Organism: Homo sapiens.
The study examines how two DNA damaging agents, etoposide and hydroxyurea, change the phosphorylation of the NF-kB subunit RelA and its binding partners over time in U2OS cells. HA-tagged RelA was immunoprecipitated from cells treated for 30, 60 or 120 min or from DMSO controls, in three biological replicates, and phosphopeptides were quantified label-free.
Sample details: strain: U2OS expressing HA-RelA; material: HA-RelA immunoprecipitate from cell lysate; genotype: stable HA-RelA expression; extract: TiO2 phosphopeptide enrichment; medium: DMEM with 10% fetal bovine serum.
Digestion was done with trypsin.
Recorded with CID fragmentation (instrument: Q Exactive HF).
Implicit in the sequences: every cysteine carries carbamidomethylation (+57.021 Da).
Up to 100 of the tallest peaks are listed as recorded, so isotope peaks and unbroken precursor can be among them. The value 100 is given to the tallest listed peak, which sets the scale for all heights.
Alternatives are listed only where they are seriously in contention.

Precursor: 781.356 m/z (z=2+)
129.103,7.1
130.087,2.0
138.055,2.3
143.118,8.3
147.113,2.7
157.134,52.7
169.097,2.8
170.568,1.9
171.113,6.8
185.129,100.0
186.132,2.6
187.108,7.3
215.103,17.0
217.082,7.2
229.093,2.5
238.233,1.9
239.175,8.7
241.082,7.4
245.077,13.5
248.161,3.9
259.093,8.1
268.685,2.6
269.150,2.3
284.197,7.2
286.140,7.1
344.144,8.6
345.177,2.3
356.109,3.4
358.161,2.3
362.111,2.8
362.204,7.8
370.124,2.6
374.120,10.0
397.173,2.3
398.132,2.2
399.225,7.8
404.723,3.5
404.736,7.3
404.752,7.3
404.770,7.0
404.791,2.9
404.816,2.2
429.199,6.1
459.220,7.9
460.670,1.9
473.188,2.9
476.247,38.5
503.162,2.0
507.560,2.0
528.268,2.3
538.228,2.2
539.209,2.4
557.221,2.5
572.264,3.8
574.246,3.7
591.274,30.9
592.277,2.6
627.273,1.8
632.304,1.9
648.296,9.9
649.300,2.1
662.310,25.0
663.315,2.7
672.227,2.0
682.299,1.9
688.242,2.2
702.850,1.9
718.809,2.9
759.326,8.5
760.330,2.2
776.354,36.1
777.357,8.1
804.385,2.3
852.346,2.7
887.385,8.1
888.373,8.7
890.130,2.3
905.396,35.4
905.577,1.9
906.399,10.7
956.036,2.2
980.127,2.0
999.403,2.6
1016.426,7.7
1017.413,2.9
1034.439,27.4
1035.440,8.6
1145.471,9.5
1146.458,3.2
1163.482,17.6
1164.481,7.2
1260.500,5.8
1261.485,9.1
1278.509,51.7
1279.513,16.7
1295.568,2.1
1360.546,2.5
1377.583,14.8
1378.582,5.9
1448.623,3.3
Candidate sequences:
  LAVDEEENADNNTK (prob. 99%)
Calculated monoisotopic mass: 1560.6904 Da
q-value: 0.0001
Protein match: Transferrin receptor protein 1 (TFRC, P02786)
Location: 40-53
Precursor neutral mass: 1560.697 Da
Order taken from the database: none
Interpreted peaks: 129.103 = y1-H2O, 130.087 = y1-NH3, 143.118 = AV-CO internal, 147.113 = y1, 157.134 = a2, 171.113 = AV internal, 185.129 = b2, 186.132 = b2 M+1, 187.108 = VD-CO internal, 215.103 = VD internal, 217.082 = DE-CO internal, 229.093 = NN internal, 241.082 = EE-H2O internal, 245.077 = DE internal, 248.161 = y2, 259.093 = EE internal, 284.197 = b3, 286.140 = AVD internal, 344.144 = VDE internal, 345.177 = y3-NH3, 356.109 = DEE-H2O internal, 362.204 = y3, 374.120 = DEE internal, 399.225 = b4, 459.220 = y4-NH3, 473.188 = VDEE internal, 476.247 = y4, 503.162 = DEEE internal, 528.268 = b5, 574.246 = y5-NH3, 591.274 = y5, 592.277 = y5 M+1, 662.310 = y6, 663.315 = y6 M+1, 759.326 = y7-NH3, 760.330 = y7-NH3 M+1, 776.354 = y7, 777.357 = y7 M+1, 887.385 = y8-H2O, 888.373 = y8-NH3, 905.396 = y8, 906.399 = y8 M+1, 1016.426 = y9-H2O, 1017.413 = y9-NH3, 1034.439 = y9, 1035.440 = y9 M+1, 1145.471 = y10-H2O, 1146.458 = y10-NH3, 1163.482 = y10, 1164.481 = y10 M+1, 1260.500 = y11-H2O, 1261.485 = y11-NH3, 1278.509 = y11, 1279.513 = y11 M+1, 1360.546 = y12-NH3, 1377.583 = y12, 1378.582 = y12 M+1, 1448.623 = y13